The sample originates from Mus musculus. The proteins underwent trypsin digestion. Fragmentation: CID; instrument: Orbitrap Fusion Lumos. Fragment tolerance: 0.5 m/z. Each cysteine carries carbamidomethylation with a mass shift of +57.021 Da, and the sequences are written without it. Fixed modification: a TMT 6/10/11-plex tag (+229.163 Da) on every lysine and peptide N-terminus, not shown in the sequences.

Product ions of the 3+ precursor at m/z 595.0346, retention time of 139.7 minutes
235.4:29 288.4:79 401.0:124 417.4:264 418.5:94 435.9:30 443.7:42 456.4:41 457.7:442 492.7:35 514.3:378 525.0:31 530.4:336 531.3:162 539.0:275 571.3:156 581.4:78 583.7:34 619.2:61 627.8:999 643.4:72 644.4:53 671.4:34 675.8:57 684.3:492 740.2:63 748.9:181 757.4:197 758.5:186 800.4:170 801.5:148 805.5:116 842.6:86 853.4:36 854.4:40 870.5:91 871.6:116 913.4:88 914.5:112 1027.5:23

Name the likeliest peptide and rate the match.
* IISQEILNLIELR - 99%

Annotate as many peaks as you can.
- y2, 288.4
- b5²⁺, 401.0
- y3, 417.4
- y3 iso1, 418.5
- y7²⁺, 435.9
- b2, 456.4
- b6²⁺, 457.7
- b7²⁺, 514.3
- y4, 530.4
- b8²⁺, 571.3
- b9²⁺, 627.8
- y5, 643.4
- b4, 671.4
- b10²⁺, 684.3
- b11²⁺, 748.9
- y6, 757.4
- b5, 800.4
- b12²⁺, 805.5
- y7-NH3, 853.4
- y7, 870.5
- b6, 913.4

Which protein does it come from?
Interferon-inducible GTPase 1 (Iigp1, Q9QZ85), residues 33 to 45.

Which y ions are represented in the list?
y2, y3, y4, y5, y6 and y7.

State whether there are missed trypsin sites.
None present.

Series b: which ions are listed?
b2, b4, b5, b6, b7, b8, b9, b10, b11 and b12.